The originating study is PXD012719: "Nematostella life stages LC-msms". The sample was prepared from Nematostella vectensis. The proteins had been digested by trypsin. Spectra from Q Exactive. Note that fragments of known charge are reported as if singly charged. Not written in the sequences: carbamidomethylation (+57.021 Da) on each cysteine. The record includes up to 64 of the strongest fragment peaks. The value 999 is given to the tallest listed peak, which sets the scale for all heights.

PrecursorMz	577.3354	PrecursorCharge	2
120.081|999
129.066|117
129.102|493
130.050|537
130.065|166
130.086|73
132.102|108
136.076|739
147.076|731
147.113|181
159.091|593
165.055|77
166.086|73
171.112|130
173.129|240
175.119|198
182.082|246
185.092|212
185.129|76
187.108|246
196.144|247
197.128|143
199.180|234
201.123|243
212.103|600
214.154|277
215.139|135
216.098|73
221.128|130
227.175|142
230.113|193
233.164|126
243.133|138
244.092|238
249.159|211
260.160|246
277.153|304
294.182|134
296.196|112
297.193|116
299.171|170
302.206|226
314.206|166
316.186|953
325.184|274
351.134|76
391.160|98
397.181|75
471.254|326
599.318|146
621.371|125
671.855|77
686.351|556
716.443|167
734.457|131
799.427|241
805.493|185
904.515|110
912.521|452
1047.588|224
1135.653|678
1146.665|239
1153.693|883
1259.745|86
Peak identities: y1 (147.113), y2 (294.182), y5 (599.318), y6 (686.351), y7 (799.427), y8 (912.521), y1-H2O (129.102), y1-NH3 (130.086), y2-NH3 (277.153), a2 (214.154), F immonium (120.081)
Hits:
1. QILLSTGFFK (prob. 99%)
Mods: none
Molecular formula: C56H88N12O14
Bond coverage: 6 of 9
Taxon: Nematostella vectensis
Neutral mass: 1152.656 Da